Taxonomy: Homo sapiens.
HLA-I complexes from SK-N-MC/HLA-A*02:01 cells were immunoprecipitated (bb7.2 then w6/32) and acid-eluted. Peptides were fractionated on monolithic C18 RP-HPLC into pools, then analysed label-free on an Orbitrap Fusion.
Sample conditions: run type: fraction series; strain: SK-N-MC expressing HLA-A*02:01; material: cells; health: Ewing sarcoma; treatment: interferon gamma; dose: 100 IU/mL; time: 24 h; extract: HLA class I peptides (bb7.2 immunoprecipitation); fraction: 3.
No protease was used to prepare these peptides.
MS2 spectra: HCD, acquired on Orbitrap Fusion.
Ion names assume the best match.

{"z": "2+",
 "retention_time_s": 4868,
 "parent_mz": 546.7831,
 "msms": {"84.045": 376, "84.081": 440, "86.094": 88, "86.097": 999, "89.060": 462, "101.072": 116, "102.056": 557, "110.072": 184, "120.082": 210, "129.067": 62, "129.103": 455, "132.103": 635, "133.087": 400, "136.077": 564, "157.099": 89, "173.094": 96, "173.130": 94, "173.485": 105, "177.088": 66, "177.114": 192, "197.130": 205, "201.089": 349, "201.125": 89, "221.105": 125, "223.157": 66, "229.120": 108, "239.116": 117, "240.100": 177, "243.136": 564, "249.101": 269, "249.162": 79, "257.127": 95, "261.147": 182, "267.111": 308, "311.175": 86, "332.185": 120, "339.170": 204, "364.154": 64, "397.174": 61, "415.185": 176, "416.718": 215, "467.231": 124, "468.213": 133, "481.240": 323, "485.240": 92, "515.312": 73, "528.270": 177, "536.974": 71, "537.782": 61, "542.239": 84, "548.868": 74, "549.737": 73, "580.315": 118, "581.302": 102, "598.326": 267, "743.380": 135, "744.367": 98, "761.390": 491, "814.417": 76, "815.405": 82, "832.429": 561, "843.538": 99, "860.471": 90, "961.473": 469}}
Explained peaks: [(132.10, "y1 +L"), (261.15, "y2 +E"), (332.19, "y3 +A"), (257.13, "b2 +QQ"), (485.24, "b4 +VE"), (598.33, "b5 +L"), (761.39, "b6 +Y"), (832.43, "b7 +A"), (961.47, "b8 +E"), (243.14, "y2-H2O"), (239.12, "b2-H2O"), (240.10, "b2-NH3"), (339.17, "b3-NH3"), (467.23, "b4-H2O"), (468.21, "b4-NH3"), (580.32, "b5-H2O"), (581.30, "b5-NH3"), (743.38, "b6-H2O"), (744.37, "b6-NH3"), (814.42, "b7-H2O"), (815.41, "b7-NH3"), (101.07, "a1"), (537.78, "precursor-H2O^2"), (173.09, "internal AE-CO"), (201.09, "internal AE"), (201.13, "internal VE-CO"), (229.12, "internal VE"), (364.15, "internal YAE"), (84.05, "imm. E-H2O"), (86.10, "imm. L/I"), (102.06, "imm. E"), (136.08, "imm. Y")]
Call: QQVELYAEL, probability 99%
Modifications: none; Calculated monoisotopic mass: 1091.5499 Da; Mass error: +1.6 ppm; Matched intensity: 60%; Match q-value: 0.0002; From protein: UDP-N-acetylhexosamine pyrophosphorylase (UAP1, Q16222); Position in protein: 29-37; Protein's organism: Homo sapiens; Order not shown by the fragments: V3-E4